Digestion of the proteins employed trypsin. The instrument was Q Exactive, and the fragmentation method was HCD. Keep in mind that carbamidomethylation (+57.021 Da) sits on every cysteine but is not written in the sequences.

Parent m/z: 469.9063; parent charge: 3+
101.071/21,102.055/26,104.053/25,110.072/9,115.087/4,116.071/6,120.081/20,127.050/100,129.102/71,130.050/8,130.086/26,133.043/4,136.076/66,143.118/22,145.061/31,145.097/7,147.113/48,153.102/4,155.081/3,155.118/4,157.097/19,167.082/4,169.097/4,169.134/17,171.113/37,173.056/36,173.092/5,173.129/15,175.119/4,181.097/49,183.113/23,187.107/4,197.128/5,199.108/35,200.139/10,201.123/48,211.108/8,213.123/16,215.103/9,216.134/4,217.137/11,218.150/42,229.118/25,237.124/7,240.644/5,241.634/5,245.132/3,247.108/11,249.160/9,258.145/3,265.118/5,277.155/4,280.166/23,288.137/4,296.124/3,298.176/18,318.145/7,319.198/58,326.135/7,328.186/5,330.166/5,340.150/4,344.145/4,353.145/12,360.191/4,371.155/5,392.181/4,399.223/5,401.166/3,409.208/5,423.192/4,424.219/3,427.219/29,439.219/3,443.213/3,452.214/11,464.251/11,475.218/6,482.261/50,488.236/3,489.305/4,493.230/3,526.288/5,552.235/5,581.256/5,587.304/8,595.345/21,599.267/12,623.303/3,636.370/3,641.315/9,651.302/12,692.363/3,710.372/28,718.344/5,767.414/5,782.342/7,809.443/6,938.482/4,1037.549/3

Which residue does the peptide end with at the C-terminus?
K = lysine.

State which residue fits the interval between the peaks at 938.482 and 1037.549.
Between the peaks lies a gap of 99.067, matching valine (V), for which the residue mass is 99.068.

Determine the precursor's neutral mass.
Using (m/z − 1.00728) × 3, the mass is 1406.697 Da.

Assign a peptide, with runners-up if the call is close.
GN(deam)PTVEVDLYTAK (98%)

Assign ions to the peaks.
129.10: y1-H2O
136.08: imm. Y
319.20: y3
482.26: y4
147.11: y1
201.12: y2-NH3
218.15: y2
173.06: b2
145.06: a2
427.22: PTVE internal
710.37: y6
130.09: y1-NH3
102.06: imm. E
595.35: y5
298.18: y5++
353.15: b4-H2O
599.27: b6
464.25: y4-H2O
452.21: b5-H2O
200.14: y2-H2O
641.32: PTVEVD internal
326.14: EVD-H2O internal
809.44: y7
526.29: PTVEV internal
241.63: y4++
330.17: TVE internal
328.19: VEV internal
371.16: b4
581.26: b6-H2O
938.48: y8
344.15: EVD internal
392.18: DLY internal
443.21: VEVD internal
493.23: DLYT internal
692.36: y6-H2O
1037.55: y9

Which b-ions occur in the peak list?
b2, b4 and b6.

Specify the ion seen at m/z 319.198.
The peak at m/z 319.198 is y3: the last 3 residues (TAK), charge 1+.

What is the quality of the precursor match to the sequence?
By calculation the m/z is 469.9049, which means an error of +2.9 ppm.

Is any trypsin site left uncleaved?
The peptide contains none.